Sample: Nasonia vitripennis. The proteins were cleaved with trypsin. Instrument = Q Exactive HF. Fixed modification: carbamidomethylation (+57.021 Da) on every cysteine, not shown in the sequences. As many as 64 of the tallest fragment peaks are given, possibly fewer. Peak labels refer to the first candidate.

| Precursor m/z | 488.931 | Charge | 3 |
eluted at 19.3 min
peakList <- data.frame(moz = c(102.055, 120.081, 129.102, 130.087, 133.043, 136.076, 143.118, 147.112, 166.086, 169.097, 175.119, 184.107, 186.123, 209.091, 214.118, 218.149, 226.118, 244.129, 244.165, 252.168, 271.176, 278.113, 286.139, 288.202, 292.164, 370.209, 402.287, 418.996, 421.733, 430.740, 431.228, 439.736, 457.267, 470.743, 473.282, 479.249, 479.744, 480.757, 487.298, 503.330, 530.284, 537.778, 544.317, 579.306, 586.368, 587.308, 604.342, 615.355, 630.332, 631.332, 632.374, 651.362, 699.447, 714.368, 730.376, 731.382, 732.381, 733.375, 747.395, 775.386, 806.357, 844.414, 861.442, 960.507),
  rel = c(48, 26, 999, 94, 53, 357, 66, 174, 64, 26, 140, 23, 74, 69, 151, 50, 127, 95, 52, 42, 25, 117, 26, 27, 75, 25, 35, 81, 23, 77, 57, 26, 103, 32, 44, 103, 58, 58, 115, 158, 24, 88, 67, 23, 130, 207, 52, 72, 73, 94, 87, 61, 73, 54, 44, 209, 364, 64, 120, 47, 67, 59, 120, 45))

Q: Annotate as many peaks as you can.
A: Imm-E (102.06) | y1-H2O (129.10) | y1-NH3 (130.09) | Imm-Y (136.08) | y1 (147.11) | y4++ (252.17) | b2 (292.16) | y3 (402.29) | y7++ (431.23) | y8++ (480.76) | y4 (503.33) | y9++ (537.78) | y10++ (587.31) | b5 (604.34) | y5 (632.37) | y11++ (651.36) | y6-NH3 (730.38) | y6 (747.40) | y7-NH3 (844.41) | y7 (861.44) | y8 (960.51)

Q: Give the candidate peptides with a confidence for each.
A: YKVNVNDETVRK
Probability correct: 0.99

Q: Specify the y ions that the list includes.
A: y1, y3, y4, y5, y6, y7, y8, y9, y10 and y11.

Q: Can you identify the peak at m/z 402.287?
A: The peak at m/z 402.287 comes from y3, that is, the last 3 residues (VRK), charge 1+.

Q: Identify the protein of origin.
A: Uncharacterized protein (100123820, A0A7M7G8W7), residues 260 to 271.